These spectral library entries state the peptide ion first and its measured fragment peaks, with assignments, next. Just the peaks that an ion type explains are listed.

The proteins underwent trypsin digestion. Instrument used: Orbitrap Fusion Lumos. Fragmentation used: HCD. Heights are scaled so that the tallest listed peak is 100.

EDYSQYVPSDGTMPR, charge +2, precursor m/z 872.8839
136.076(24) imm Y
175.119(7) y1
216.098(7) internal-SQ
227.067(4) b2-H2O
245.077(11) b2
251.103(4) internal-YS
255.145(3) y2-NH3
272.172(6) y2
361.151(3) internal-YSQ-H2O
379.162(6) internal-YSQ
390.130(5) b3-H2O
408.141(6) b3
477.162(5) b4-H2O
494.189(3) internal-DYSQ
561.282(29) y5
605.223(5) b5-H2O
676.312(3) y6
768.285(5) b6-H2O
786.295(4) b6
842.384(4) y8-H2O
843.371(4) y8-NH3
860.394(100) y8
959.463(23) y9
1122.527(24) y10
1250.583(5) y11
1337.616(7) y12
Assignment confidence: high

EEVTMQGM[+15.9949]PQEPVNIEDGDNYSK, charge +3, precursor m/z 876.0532
129.103(28) y1-H2O
147.113(33) y1
231.098(32) a2
234.145(24) y2
241.082(25) b2-H2O
259.093(58) b2
311.172(38) internal-PVN
326.172(19) internal-EPV
355.162(100) internal-PQE
441.199(45) b4-H2O
456.244(19) internal-VNIE
459.210(17) b4
511.252(58) y4
553.302(19) internal-PVNIE
683.300(50) y6
757.320(23) b7-H2O
798.328(43) y7
909.359(22) y8-H2O
922.365(17) b8
927.370(72) y8
1040.455(31) y9
1154.499(57) y10
1350.618(79) y12
Assignment confidence: fairly high
Alternatives: EEVTM[+15.9949]QGMPQEPVNIEDGDNYSK [very low]

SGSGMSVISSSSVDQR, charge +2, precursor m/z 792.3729
145.061(5) b2
175.119(14) y1
258.091(4) internal-SGM-H2O
271.104(13) b4-H2O
276.102(6) internal-SGM
286.153(5) y2-NH3
289.115(7) b4
303.178(86) y2
343.161(5) internal-VDQ
401.179(4) y3-NH3
402.145(8) b5-H2O
418.205(5) y3
420.156(7) b5
489.177(9) b6-H2O
588.245(8) b7-H2O
604.306(6) y5
606.257(4) b7
691.339(14) y6
778.370(26) y7
847.391(5) y8-H2O
865.402(94) y8
960.477(6) y9-H2O
978.487(100) y9
1077.555(31) y10
1146.584(6) y11-H2O
1164.587(57) y11
1295.627(5) y12
Assignment confidence: high